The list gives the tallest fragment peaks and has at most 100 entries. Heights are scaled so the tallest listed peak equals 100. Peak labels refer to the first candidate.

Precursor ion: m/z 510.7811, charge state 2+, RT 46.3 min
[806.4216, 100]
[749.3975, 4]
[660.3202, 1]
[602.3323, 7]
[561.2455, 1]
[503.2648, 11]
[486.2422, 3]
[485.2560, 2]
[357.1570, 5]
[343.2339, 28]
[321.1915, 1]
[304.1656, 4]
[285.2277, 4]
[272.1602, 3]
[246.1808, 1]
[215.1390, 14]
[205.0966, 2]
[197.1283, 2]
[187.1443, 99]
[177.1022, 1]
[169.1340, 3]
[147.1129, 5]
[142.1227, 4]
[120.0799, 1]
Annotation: 147.1129: y1 +K; 246.1808: y2 +V; 343.2339: y3 +P; 503.2648: y4 +C(+57.02); 602.3323: y5 +V; 749.3975: y6 +F; 806.4216: y7 +G; 215.1390: b2 +TI; 272.1602: b3 +G; 485.2560: y4-H2O; 486.2422: y4-NH3; 197.1283: b2-H2O; 660.3202: b6-H2O; 187.1443: a2; 177.1022: int(GF-CO); 205.0966: int(GF); 304.1656: int(GFV); 357.1570: int(VC(+57.02)P); 120.0799: Imm-F
Sequence: TIGFVC(+57.02)PVK (very strong)
Monoisotopic mass: 1019.5474 Da
Share of listed intensity explained: 96%
Bonds covered: 7 of 8
Protein: Merozoite surface protein P92 (PF92, Q8ID66)
Residues: 609-617
Neutral mass: 1019.548 Da
Order not shown by the fragments: T1-I2

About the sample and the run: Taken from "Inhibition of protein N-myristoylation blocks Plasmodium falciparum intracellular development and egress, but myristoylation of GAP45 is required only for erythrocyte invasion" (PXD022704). In terms of species, the sample is from Plasmodium falciparum 3D7. Sample conditions: strain: 3D7; material: schizont-stage parasites (saponin-lysed infected erythrocytes); treatment: vehicle (DMSO); time: 11 hours labelling, 34 to 45 hours post-invasion; medium: RPMI 1640 with Albumax II; extract: YnMyr-labelled proteins, neutravidin enriched. Enzyme used for proteolysis: trypsin. Measured on Q Exactive.